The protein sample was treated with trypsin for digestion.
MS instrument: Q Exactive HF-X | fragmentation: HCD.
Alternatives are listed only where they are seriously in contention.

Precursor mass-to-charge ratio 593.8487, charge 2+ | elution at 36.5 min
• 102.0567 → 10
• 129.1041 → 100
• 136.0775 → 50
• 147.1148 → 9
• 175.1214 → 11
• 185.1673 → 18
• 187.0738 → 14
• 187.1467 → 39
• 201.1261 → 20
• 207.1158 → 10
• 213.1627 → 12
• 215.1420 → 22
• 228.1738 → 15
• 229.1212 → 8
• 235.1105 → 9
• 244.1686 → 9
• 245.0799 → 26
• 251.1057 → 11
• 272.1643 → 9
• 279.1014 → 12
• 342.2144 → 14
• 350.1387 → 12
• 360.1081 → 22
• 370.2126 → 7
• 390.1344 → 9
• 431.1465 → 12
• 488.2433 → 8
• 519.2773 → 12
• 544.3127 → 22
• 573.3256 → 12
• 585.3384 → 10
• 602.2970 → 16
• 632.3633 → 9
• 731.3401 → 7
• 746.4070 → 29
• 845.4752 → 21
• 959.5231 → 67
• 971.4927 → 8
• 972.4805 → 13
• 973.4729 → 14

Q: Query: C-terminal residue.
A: R (arginine).

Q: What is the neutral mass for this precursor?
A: 1185.683 Da = 2 × (m/z − 1.00728).

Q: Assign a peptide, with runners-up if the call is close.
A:
- VKNVNIMNVR - confident, 99%

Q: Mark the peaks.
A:
175.1214	y(1)
228.1738	b(2)
342.2144	b(3)
519.2773	y(4)
544.3127	y(9)++
585.3384	precursor-NH3++
632.3633	y(5)
746.4070	y(6)
845.4752	y(7)
959.5231	y(8)